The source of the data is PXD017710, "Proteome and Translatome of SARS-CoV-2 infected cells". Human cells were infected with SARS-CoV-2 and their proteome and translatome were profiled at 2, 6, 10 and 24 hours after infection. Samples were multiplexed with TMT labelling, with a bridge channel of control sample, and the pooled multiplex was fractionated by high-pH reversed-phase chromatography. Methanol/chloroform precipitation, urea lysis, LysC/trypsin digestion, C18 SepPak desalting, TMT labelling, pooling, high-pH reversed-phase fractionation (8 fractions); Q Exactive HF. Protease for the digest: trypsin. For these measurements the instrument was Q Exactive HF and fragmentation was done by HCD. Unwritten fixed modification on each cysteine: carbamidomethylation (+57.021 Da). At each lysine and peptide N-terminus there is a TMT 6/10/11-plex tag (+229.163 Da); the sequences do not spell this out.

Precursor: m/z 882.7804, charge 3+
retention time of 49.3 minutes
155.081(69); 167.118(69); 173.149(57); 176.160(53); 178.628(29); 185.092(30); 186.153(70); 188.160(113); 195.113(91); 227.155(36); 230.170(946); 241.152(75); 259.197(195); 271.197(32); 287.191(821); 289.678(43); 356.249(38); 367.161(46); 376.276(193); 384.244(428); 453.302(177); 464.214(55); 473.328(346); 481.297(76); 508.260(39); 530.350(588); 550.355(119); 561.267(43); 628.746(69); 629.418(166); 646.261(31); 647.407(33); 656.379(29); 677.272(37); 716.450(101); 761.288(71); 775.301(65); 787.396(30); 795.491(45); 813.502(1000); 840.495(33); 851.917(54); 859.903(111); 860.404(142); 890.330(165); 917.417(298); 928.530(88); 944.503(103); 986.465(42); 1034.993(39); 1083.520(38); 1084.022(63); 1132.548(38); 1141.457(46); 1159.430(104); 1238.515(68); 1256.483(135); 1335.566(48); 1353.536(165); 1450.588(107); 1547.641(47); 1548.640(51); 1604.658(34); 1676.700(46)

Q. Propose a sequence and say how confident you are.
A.
1. GPPPPPGDENREMDDPSVGPK [confident, 99%]

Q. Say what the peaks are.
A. 376.276: y1+; 473.328: y2+; 530.350: y3+; 629.418: y4+; 716.450: y5+; 813.502: y6+; 928.530: y7+; 787.396: y12++; 851.917: y13++; 986.465: y16++; 1034.993: y17++; 1083.520: y18++; 287.191: b1+; 384.244: b2+; 481.297: b3+; 944.503: b8+; 859.903: b14++; 917.417: b15++; 795.491: y6-H2O+; 259.197: a1+; 356.249: a2+; 453.302: a3+; 155.081: int(PG); 167.118: int(PP-CO); 185.092: int(PS); 195.113: int(PP); 367.161: int(PPGD); 464.214: int(PPPGD); 561.267: int(PPPPGD); 230.170: tag ion; 860.404: b14++ 13C; 1084.022: y18++ 13C